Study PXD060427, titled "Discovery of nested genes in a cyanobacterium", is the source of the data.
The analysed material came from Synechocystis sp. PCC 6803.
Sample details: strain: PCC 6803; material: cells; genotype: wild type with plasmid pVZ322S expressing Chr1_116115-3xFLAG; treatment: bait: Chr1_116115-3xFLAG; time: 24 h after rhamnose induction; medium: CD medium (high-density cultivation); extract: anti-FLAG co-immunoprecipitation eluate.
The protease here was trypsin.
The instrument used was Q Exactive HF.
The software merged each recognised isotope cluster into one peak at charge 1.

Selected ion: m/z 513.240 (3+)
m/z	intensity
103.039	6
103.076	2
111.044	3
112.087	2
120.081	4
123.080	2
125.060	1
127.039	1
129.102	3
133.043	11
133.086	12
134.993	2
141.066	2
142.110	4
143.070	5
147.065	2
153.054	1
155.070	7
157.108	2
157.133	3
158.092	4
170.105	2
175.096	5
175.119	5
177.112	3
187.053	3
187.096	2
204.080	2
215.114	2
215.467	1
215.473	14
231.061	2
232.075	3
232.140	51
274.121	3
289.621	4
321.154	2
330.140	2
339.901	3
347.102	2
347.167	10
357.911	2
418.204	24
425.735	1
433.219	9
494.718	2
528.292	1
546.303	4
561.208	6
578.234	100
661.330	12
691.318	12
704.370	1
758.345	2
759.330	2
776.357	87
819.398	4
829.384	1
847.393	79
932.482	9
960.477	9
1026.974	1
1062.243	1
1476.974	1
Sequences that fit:
- RFEIDDAIC[+57.0215]ADGR (prob. 99%)
Modifications: carbamidomethylation on C9
Theoretical neutral mass: 1536.6991 Da
Explained intensity: 83%
Bond coverage: 10 of 12
Protein match: Ssr1853 protein (ssr1853, P72639)
Order not fixed by the main ion series: R1-E3
Identified fragments: y1 = 175.12; y2 = 232.14; y3 = 347.17; y4 = 418.20; y5 = 578.23; y5++ = 289.62; y6 = 691.32; b3 = 433.22; b4 = 546.30; b5 = 661.33; b6 = 776.36; b7 = 847.39; b8 = 960.48; y1-H2O = 157.11; y1-NH3 = 158.09; y2-NH3 = 215.11; y3-NH3 = 330.14; y5-NH3 = 561.21; b4-H2O = 528.29; b6-H2O = 758.35; b6-NH3 = 759.33; b7-H2O = 829.38; a7 = 819.40; a8 = 932.48; int(C[+57.0215]A-CO) = 204.08; int(DD) = 231.06; int(C[+57.0215]A) = 232.08; int(IC[+57.0215]) = 274.12; int(C[+57.0215]AD) = 347.10; immonium R-NH3 = 112.09; immonium F = 120.08; immonium C(cam) = 133.04